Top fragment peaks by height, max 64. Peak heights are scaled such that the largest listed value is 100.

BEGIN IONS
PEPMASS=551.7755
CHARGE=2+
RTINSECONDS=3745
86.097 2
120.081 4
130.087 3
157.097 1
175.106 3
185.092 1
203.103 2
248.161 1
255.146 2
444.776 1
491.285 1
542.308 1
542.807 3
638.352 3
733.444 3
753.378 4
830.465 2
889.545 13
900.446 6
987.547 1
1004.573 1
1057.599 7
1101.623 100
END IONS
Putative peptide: TTFDFSGVTK
Match probability: 99%
Error: +2.0 ppm; Bond coverage: 5 of 9; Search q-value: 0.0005; From protein: Leucine-rich repeat-containing protein 51 (LRRC51, Q96E66); Order taken from the database: S6-V8, T9-K10
Fragment annotation: 248.161 is y2, 491.285 is y5, 638.352 is y6, 753.378 is y7, 900.446 is y8, 203.103 is b2, 130.087 is y1-NH3, 185.092 is b2-H2O, 175.106 is a2, 120.081 is F immonium

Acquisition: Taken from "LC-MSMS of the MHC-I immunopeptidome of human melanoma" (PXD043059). Sample species: Homo sapiens. Sample conditions: extract: MHC class I immunoprecipitated peptides. No protease digestion was performed before the peptides were measured. The instrument in this experiment was orbitrap.